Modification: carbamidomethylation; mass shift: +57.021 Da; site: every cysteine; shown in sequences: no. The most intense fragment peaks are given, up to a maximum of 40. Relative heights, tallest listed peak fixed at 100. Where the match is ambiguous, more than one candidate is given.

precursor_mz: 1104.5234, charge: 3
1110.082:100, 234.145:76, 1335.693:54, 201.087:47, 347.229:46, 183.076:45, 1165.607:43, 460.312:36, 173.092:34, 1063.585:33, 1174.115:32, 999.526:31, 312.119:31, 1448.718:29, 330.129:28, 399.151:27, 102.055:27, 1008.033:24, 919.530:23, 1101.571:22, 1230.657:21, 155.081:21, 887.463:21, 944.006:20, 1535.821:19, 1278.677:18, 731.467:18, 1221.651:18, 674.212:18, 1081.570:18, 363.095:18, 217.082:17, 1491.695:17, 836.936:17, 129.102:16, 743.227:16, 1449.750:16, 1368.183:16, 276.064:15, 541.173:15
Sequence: EAESCDCLQGFQLTHSLGGGTGSGMGTLLISK, 60%; or EAESCDCLQGFQLTHSLGGGTGSGMGTLLLSK, 30%
Peak assignments (best match): {"102.055": "a1", "129.102": "y1-18", "173.092": "a2", "183.076": "b2-18", "201.087": "b2", "217.082": "internal-ES", "234.145": "y2", "276.064": "internal-CD", "312.119": "b3-18", "330.129": "b3", "347.229": "y3", "363.095": "internal-SCD", "399.151": "b4-18", "460.312": "y4", "674.212": "b6-18", "731.467": "y7", "836.936": "y18(2+)", "887.463": "y19(2+)", "919.530": "y9", "944.006": "y20(2+)", "999.526": "y21-17(2+)", "1008.033": "y21(2+)", "1063.585": "y11", "1081.570": "y22(2+)", "1101.571": "y23-17(2+)", "1110.082": "y23(2+)", "1165.607": "y24-17(2+)", "1174.115": "y24(2+)", "1221.651": "y13", "1230.657": "y25(2+)", "1278.677": "y14", "1335.693": "y15", "1368.183": "y27(2+)", "1491.695": "y29(2+)", "1535.821": "y17"}

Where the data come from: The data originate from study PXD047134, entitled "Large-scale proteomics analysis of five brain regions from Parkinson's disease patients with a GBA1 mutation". Derived from Homo sapiens. Conditions of this sample: material: brain tissue; clinical group: control. Digested with trypsin. Instrument = Q Exactive HF; fragmentation = HCD.